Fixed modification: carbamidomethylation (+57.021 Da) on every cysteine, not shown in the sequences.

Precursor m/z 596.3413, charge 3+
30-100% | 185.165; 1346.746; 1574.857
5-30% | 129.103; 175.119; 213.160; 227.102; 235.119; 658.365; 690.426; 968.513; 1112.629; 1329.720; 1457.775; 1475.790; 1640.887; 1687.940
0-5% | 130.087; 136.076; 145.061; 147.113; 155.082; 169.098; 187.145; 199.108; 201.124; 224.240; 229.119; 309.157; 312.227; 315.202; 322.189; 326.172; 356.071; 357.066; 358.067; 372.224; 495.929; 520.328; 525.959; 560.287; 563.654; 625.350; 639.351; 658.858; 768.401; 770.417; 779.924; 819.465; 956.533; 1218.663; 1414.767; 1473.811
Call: VIVEPHRHEGIFVVR
Posterior probability: 99%
Next best: n/a
Elemental formula: C82H131N25O20
Calculated monoisotopic mass: 1786.0002 Da
Error: +1.0 ppm
Intensity explained: 81%
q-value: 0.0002
Protein: rRNA 2'-O-methyltransferase fibrillarin (BJF96_g9615, A0A2J8FH27)
Order not fixed by the main ion series: H8-E9, G10-I11
Annotated peaks:
y1+: 175.12
a2+: 185.17
EP-CO internal: 199.11
VE-CO internal: 201.12
b2+: 213.16
EP internal: 227.10
VE internal: 229.12
PH internal: 235.12
b3+: 312.23
VEP internal: 326.17
y4+: 520.33
y10++: 625.35
y6+: 690.43
y8+: 956.53
y9+: 1112.63
y11-NH3+: 1329.72
y11+: 1346.75
b12+: 1414.77
y12-H2O+: 1457.78
y12+: 1475.79
y13+: 1574.86
y14+: 1687.94

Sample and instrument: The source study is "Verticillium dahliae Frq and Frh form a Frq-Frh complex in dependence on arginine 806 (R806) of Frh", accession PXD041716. The sample derives from Verticillium dahliae JR2. Recorded for this sample: strain: JR2; material: mycelium; medium: simulated xylem medium; time: 2 days; extract: GFP pull-down eluate. The proteins had been digested by trypsin. Spectra from Q Exactive HF. Fragment m/z values are singly charged equivalents where a charge could be assigned, and as recorded otherwise.